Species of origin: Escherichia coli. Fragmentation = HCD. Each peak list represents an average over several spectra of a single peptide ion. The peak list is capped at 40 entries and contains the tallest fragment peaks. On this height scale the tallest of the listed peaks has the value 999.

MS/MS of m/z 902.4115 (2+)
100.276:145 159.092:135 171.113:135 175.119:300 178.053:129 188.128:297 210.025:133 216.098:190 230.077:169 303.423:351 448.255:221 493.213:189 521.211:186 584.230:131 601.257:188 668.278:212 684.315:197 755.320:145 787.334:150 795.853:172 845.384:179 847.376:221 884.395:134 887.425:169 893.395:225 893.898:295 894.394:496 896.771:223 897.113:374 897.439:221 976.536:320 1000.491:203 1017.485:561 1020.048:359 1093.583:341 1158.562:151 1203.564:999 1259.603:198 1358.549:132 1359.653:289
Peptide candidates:
1. NN(+0.98)SQGVWLGYNSGNHR (0.80)
2. N(+0.98)NSQGVWLGYNSGNHR (0.20)
Same sequence; the site is what is uncertain.
Peaks accounted for under the best match:
imm W	159.092
int(LG)	171.113
y1	175.119
int(SQ)	216.098
b2	230.077
b6-17	584.230
b6	601.257
y6	684.315
b7	787.334
y15^2	845.384
y7	847.376
precursor-17^2	893.898
precursor-17^2+i	894.394
y9	1017.485
y10	1203.564
y12	1359.653